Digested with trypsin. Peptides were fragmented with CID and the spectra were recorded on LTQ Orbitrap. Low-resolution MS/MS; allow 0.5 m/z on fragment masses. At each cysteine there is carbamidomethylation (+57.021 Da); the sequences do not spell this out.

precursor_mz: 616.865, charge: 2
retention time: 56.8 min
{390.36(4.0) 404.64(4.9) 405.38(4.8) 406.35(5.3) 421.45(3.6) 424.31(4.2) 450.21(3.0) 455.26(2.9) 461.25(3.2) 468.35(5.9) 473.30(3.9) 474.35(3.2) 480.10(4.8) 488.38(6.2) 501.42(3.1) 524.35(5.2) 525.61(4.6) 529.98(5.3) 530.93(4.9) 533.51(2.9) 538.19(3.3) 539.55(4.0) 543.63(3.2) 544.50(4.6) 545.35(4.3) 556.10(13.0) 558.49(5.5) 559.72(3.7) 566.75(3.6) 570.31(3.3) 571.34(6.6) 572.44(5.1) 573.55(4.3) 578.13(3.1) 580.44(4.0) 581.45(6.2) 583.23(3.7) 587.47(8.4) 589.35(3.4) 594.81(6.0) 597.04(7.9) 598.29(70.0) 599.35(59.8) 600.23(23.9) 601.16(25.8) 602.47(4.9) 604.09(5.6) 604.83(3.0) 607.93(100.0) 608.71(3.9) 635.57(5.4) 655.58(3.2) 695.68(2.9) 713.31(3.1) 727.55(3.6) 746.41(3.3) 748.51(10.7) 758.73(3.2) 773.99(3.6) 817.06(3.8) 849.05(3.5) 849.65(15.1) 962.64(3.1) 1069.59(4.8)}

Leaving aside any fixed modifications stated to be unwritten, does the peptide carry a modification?
No, nothing to report.

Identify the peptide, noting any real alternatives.
QAALTFIDLLK
Certainty: 0.98

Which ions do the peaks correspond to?
y4 at 488.38, y5 at 601.16, y6 at 748.51, y7 at 849.65, y8 at 962.64, b5-NH3 at 468.35, b7-H2O at 727.55, b10-NH3 at 1069.59, parent-H2O 2+ at 607.93